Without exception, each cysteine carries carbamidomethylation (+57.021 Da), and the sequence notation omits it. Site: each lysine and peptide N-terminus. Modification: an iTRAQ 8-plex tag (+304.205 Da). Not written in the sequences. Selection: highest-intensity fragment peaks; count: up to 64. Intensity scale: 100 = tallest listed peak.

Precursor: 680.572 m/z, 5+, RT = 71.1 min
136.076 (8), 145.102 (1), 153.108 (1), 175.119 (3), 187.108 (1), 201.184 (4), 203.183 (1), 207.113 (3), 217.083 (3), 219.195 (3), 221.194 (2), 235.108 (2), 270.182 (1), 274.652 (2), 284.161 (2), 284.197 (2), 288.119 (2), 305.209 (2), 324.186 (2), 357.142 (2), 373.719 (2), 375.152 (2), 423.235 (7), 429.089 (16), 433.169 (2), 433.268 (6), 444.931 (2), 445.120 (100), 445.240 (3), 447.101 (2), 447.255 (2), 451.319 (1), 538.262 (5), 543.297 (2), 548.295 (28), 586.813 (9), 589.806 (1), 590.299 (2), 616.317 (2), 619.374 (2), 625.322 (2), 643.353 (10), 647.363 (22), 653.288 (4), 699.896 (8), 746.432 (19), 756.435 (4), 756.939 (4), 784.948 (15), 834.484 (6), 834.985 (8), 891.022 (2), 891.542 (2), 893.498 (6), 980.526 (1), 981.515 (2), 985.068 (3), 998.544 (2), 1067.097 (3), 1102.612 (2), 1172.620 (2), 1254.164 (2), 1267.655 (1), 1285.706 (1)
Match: QDVVFSSEAYSTLVGLLLSKDDFTR
Est. probability: 99%
Intensity explained: 54%; Bond coverage: 20 of 24; From protein: Leucine-rich PPR motif-containing protein, mitochondrial (Lrpprc, Q5SGE0); Protein positions: 1060-1084
Ion assignments:
136.076  imm(Y)
175.119  y(1)
207.113  int. FS-CO
217.083  int. SE
235.108  int. FS
270.182  int. LVG
284.197  int. GLL
288.119  int. SEA
305.209  cleaved tag
375.152  int. SSEA
423.235  y(3)
433.268  b(1)
538.262  y(4)
543.297  y(6)^2
548.295  b(2)
586.813  y(7)^2
619.374  a(3)
643.353  y(8)^2
647.363  b(3)
653.288  y(5)
699.896  y(9)^2
746.432  b(4)
756.435  y(10)^2
756.939  y(10)^2 M+1
784.948  y(11)^2
834.484  y(12)^2
834.985  y(12)^2 M+1
891.022  y(13)^2
893.498  b(5)
980.526  b(6)
981.515  b(6) M+1
985.068  y(15)^2
1172.620  y(7)
1267.655  b(9)
1285.706  y(8)

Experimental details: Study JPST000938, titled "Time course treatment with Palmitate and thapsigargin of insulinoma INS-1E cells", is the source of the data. Organism: Rattus rattus. enzyme=trypsin. Fragmentation by HCD; spectra measured on LTQ Orbitrap Velos.